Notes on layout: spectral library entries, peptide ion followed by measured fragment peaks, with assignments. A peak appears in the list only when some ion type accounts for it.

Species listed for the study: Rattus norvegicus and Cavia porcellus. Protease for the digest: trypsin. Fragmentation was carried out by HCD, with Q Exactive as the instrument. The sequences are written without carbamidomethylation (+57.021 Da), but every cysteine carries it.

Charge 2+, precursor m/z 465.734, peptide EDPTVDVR
589.332 [9] [y5]
488.283 [5] [y4]
413.207 [4] [internal-DPTV]
389.218 [5] [y3]
274.188 [52] [y2]
257.161 [6] [y2-NH3]
227.067 [4] [b2-H2O]
217.083 [11] [a2]
175.120 [43] [y1]
158.093 [9] [y1-NH3]
112.088 [8] [imm(R-NH3)]
102.056 [20] [a1]
88.040 [7] [imm(D)]
84.045 [30] [imm(E-H2O)]
74.061 [19] [imm(T)]
72.082 [65] [imm(V)]
70.066 [100] [imm(P)]
Est. probability: 0.99

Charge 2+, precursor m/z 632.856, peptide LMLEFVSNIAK
907.485 [6] [y8]
778.444 [13] [y7]
532.311 [19] [y5]
390.204 [10] [internal-LEF]
315.168 [15] [internal-SNI]
258.145 [6] [y5-NH3(2+)]
245.132 [55] [b2]
218.150 [14] [y2]
217.138 [97] [a2]
201.125 [29] [y2-NH3]
200.141 [15] [y2-H2O]
147.113 [39] [y1]
130.087 [29] [y1-NH3]
129.103 [70] [y1-H2O]
120.081 [100] [imm(F)]
104.053 [16] [imm(M)]
102.056 [27] [imm(E)]
Est. probability: 0.99

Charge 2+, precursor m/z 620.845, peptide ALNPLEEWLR
1056.546 [3] [y8]
942.510 [18] [y7]
845.458 [7] [y6]
732.372 [14] [y5]
603.330 [8] [y4]
585.317 [2] [y4-H2O]
474.286 [7] [y3]
471.759 [4] [y7(2+)]
469.234 [3] [internal-PLEE]
340.190 [3] [internal-PLE]
299.174 [3] [b3]
288.205 [5] [y2]
271.179 [3] [a3]
185.130 [20] [b2]
175.120 [30] [y1]
159.093 [9] [imm(W)]
158.094 [7] [y1-NH3]
157.135 [33] [a2]
112.088 [3] [imm(R-NH3)]
102.056 [10] [imm(E)]
87.056 [13] [imm(N)]
86.097 [100] [imm(L/I)]
Est. probability: 0.99

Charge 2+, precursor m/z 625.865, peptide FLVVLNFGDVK
891.499 [3] [y8]
792.427 [7] [y7]
679.342 [5] [y6]
565.303 [6] [y5]
434.168 [5] [internal-NFGD]
418.232 [5] [y4]
360.230 [5] [b3]
327.204 [3] [internal-VLN]
320.126 [6] [internal-FGD]
261.161 [33] [b2]
246.182 [11] [y2]
233.166 [50] [a2]
147.113 [22] [y1]
130.087 [14] [y1-NH3]
129.103 [48] [y1-H2O]
120.081 [100] [imm(F)]
87.056 [4] [imm(N)]
Est. probability: 0.99